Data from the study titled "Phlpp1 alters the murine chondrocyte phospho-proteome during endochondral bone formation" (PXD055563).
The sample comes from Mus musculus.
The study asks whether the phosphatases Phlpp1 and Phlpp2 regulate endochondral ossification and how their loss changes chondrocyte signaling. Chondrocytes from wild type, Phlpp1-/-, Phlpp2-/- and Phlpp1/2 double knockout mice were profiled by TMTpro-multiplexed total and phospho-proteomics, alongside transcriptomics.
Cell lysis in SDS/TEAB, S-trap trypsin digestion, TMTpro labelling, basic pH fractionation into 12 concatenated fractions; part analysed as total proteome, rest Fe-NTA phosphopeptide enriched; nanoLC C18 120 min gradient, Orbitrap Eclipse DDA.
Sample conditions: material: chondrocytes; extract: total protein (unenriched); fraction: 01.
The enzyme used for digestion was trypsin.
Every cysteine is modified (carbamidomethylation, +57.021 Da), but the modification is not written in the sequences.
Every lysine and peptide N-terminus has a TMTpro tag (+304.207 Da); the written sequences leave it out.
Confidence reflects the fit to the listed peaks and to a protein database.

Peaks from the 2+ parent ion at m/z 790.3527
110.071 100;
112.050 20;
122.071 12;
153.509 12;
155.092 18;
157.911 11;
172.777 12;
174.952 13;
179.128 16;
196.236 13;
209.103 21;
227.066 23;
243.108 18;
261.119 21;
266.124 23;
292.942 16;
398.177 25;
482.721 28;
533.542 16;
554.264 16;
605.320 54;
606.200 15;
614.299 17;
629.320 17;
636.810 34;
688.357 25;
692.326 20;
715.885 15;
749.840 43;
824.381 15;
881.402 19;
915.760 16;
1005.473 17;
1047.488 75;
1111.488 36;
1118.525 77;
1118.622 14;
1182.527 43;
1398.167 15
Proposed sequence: GQDM(+15.99)ETEAHQN (99%)
Modified residues: oxidation on M4
Molecular formula: C56[13C]7H99N17[15N]2O26S
Precursor mass error: +0.2 ppm
Intensity explained: 49%
Backbone bonds with an ion: 5 of 10
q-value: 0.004
Taxon: Mus musculus
Cleavage: one end was not made by the enzyme
Order not fixed by the main ion series: G1-D3, M4-E5, T6-E7, Q10-N11
Fragment annotation: 110.07 imm(H), 243.11 y2-H2O+, 261.12 y2+, 398.18 y3+, 605.32 b3+, 688.36 b4-CH4SO+, 881.40 b5+, 1047.49 b7-CH4SO+, 1111.49 b7+, 1118.53 b8-CH4SO+, 1182.53 b8+